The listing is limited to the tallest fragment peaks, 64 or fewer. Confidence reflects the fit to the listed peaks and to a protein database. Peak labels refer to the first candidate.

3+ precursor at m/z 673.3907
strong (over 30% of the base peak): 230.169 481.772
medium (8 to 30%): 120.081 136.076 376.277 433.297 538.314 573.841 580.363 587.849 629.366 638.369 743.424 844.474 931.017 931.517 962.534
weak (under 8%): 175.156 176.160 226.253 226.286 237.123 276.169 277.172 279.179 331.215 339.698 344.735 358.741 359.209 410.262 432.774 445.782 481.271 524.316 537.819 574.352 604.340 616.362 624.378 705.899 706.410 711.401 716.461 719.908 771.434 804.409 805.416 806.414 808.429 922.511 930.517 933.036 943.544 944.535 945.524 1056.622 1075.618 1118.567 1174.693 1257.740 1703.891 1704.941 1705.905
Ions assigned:
| m/z | ion |
|---|---|
| 376.28 | y1 +K(tmt) |
| 433.30 | y2 +G |
| 580.36 | y3 +F |
| 743.42 | y4 +Y |
| 844.47 | y5 +T |
| 943.54 | y6 +V |
| 1056.62 | y7 +L |
| 359.21 | b1 +(tmt)-E |
| 716.46 | b2 +K(tmt) |
| 358.74 | b2++ |
| 962.53 | b4 +MD |
| 481.77 | b4++ |
| 1075.62 | b5 +L |
| 538.31 | b5++ |
| 1174.69 | b6 +V |
| 587.85 | b6++ |
| 638.37 | b7++ +T |
| 719.91 | b8++ +Y |
| 944.54 | b4-H2O |
| 945.52 | b4-NH3 |
| 1257.74 | b7-H2O |
| 629.37 | b7-H2O++ |
| 711.40 | b8-NH3++ |
| 331.22 | a1 |
| 120.08 | immonium F |
| 136.08 | immonium Y |
| 230.17 | cleaved tag |
Sequence: (tmt)-EK(tmt)MDLVTYFGK(tmt) [0.99]
Modifications: a TMT 6/10/11-plex tag on the N-terminus, a TMT 6/10/11-plex tag on K2 and a TMT 6/10/11-plex tag on K11; Formula: C85[13C]12H155N16[15N]3O24S; Monoisotopic mass: 2017.1527 Da; Mass error: -1.2 ppm; Intensity explained: 71%; Backbone bonds with an ion: 9 of 10; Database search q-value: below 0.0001; Protein match: 2',3'-cyclic-nucleotide 3'-phosphodiesterase (CNP, P09543); Residues: 234-244; Order not shown by the fragments: M3-D4

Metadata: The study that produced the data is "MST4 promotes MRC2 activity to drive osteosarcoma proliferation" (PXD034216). This sample is of Homo sapiens origin. The peptides result from digestion with trypsin. The instrument was Orbitrap Fusion, and the fragmentation method was HCD.